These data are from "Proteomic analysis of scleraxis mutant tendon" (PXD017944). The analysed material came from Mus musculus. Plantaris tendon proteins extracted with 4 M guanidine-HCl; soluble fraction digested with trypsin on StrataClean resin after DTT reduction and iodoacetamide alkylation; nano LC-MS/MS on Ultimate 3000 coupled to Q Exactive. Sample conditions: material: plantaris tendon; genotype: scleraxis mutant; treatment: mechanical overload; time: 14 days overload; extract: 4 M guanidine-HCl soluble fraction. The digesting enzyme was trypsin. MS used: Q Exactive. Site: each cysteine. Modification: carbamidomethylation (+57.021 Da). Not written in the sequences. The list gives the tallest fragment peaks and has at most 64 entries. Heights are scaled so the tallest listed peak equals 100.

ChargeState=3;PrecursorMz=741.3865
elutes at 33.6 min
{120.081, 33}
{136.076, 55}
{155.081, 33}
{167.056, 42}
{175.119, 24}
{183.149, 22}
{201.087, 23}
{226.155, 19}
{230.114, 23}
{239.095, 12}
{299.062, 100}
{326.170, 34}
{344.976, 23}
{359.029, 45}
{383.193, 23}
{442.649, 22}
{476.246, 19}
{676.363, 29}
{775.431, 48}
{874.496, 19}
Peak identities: {"136.076": "immonium Y", "175.119": "y1", "230.114": "b2", "326.170": "b3-NH3", "383.193": "internal PGVE", "476.246": "y4", "676.363": "y6", "775.431": "y7", "874.496": "y8"}
Possible peptides:
#1 TQLTDLMPGVEYVVTVTAER (prob. 0.90)
PTMs: none | Mass error: +3.4 ppm | Matched intensity: 42% | Backbone bonds with an ion: 6 of 19 | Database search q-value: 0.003 | Observed mass: 2221.138 Da | Order not shown by the fragments: T1-Q2, L3-Y12, T15-V16, T17-E19